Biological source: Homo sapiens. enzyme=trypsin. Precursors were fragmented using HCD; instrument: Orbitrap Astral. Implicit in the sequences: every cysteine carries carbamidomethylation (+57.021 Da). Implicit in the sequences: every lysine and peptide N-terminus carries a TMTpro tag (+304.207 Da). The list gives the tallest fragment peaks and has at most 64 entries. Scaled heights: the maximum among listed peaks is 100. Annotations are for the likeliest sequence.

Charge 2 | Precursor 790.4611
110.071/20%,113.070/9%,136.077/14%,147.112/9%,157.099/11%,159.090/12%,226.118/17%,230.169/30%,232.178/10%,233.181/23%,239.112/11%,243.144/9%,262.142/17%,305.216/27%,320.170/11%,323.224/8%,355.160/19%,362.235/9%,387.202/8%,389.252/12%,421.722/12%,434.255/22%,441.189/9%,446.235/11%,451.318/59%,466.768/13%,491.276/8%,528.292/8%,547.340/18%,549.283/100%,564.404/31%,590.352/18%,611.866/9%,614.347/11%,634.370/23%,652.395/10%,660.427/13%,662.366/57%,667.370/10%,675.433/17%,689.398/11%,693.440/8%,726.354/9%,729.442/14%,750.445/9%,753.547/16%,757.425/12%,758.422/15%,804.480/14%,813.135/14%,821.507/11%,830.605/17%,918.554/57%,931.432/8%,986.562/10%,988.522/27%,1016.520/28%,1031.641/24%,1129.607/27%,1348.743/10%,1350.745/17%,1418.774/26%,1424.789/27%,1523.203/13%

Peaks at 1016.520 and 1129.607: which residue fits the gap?
The separation is 113.087, consistent with leucine or isoleucine (L/I) at residue mass 113.084.

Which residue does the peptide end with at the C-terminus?
Lysine [K].

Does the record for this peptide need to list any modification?
No, none.

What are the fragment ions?
451.318 -> y1, 564.404 -> y2, 693.440 -> y3, 821.507 -> y4, 918.554 -> y5, 1031.641 -> y6, 434.255 -> b1, 549.283 -> b2, 662.366 -> b3, 1016.520 -> b6, 1129.607 -> b7, 675.433 -> y3-H2O, 804.480 -> y4-NH3, 634.370 -> a3, 988.522 -> a6, 226.118 -> int(PQ), 355.160 -> int(PQE), 305.216 -> cleaved tag

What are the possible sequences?
EDLPQELK (very high)

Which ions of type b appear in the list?
b1, b2, b3, b6 and b7.

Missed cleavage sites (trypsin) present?
There are none.

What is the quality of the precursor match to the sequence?
m/z (calc) = 790.4630; error = -2.4 ppm.

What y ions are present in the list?
y1, y2, y3, y4, y5 and y6.